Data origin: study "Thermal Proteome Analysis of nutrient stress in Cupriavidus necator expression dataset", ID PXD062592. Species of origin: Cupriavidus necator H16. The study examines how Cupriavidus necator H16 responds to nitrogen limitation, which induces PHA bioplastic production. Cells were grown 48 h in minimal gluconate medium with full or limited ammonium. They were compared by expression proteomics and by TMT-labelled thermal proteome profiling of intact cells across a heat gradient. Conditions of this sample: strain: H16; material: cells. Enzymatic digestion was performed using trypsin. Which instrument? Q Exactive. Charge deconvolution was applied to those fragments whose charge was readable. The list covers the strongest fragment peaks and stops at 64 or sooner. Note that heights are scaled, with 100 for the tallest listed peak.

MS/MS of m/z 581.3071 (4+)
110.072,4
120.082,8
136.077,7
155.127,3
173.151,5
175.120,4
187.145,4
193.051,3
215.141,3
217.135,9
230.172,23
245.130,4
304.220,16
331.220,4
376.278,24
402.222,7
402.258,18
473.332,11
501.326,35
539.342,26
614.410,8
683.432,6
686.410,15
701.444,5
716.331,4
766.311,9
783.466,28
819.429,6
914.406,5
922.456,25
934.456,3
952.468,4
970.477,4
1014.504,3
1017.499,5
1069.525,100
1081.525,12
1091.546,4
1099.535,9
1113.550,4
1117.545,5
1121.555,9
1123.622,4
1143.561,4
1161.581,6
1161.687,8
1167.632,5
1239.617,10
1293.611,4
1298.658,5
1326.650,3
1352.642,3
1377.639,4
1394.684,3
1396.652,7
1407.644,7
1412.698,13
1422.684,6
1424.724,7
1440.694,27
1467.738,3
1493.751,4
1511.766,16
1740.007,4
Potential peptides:
1. [TMT6plex]-TAVISTINGDSNVPFYK[TMT6plex] + a calcium ion in place of two protons (+37.947 Da) (site open), probability 90%
Measured neutral mass: 2321.199 Da
Ion assignments: [(376.278, "y1"), (539.342, "y2"), (686.410, "y3"), (783.466, "y4"), (1293.611, "y9"), (1407.644, "y10"), (331.220, "b1"), (402.258, "b2"), (501.326, "b3"), (614.410, "b4"), (701.444, "b5"), (1239.617, "b10"), (1326.650, "b11"), (1440.694, "b12"), (952.468, "y15-NH3²⁺"), (683.432, "b5-H2O"), (1422.684, "b12-H2O"), (473.332, "a3"), (1298.658, "a11"), (1412.698, "a12"), (120.082, "F immonium"), (136.077, "Y immonium"), (230.172, "cleaved tag")]